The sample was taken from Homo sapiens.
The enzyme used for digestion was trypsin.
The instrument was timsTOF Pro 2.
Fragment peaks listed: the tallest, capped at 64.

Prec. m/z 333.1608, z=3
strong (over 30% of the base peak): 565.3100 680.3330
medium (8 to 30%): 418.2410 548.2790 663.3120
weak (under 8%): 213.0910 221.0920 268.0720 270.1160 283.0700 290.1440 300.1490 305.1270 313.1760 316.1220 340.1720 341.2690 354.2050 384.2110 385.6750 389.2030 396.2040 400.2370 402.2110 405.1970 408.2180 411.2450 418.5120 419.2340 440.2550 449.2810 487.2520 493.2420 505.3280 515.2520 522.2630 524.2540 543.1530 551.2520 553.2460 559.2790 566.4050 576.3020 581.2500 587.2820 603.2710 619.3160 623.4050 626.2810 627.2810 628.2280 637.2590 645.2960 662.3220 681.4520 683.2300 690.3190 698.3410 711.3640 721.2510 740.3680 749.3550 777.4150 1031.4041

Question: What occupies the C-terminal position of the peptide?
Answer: R = arginine.

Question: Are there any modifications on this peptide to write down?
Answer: No, none to report.

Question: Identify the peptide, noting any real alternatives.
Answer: YGPDFKDR
Match confidence: almost certain

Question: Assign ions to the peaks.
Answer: 290.14 = y_2 | 418.24 = y_3 | 565.31 = y_4 | 680.33 = y_5 | 389.20 = y_6(2+) | 221.09 = b_2 | 400.24 = y_3-H2O | 548.28 = y_4-NH3 | 662.32 = y_5-H2O | 663.31 = y_5-NH3 | 690.32 = b_6-H2O